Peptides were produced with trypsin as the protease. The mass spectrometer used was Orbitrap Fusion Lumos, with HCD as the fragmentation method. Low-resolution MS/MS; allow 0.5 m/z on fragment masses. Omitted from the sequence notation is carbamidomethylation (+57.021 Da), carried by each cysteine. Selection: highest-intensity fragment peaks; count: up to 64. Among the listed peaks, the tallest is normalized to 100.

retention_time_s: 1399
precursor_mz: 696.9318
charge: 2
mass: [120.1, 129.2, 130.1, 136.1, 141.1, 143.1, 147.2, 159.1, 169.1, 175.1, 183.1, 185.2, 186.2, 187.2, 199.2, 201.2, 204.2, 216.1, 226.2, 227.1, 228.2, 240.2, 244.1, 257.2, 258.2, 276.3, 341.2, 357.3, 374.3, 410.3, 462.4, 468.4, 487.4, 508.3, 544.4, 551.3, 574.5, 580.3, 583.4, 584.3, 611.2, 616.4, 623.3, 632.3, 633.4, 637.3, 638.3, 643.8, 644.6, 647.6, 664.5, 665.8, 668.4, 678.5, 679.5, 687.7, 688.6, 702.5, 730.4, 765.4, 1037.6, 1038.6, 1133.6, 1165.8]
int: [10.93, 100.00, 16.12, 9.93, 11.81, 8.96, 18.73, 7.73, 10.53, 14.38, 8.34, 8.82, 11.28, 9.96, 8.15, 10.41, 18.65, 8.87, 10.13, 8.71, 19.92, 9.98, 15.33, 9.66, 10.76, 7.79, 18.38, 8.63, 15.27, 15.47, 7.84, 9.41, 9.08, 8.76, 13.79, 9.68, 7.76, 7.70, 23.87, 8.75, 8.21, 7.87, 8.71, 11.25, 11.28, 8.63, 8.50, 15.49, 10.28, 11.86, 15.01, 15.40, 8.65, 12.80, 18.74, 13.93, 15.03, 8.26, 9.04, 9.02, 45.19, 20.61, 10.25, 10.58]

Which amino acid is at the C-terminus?
Lysine, written K.

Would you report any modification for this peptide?
No, none to report.

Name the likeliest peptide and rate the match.
VKKPENPLIGIGK
How sure: 99%

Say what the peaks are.
129.2 y1-H2O; 147.2 y1; 186.2 y2-H2O; 204.2 y2; 228.2 b2; 357.3 y4-NH3; 374.3 y4; 487.4 y5; 574.5 y11-H2O²⁺; 583.4 y6-NH3 or y11²⁺; 647.6 y12²⁺; 668.4 a6; 678.5 b6-H2O; 679.5 b6-NH3 or y7-H2O; 1037.6 y10; 1038.6 y10 13C; 1165.8 y11

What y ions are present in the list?
y1, y2, y4, y5, y10, y11 and y12.

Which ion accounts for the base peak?
m/z: 129.2 | Ion: y1-H2O | Description: the last residue (K), charge 1+ after loss of water

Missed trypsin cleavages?
No cut occurred after K2, so the count is 1.

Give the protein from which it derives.
Uncharacterized protein (A0A913YR76), residues 359 to 371 (shared; other genes: 24).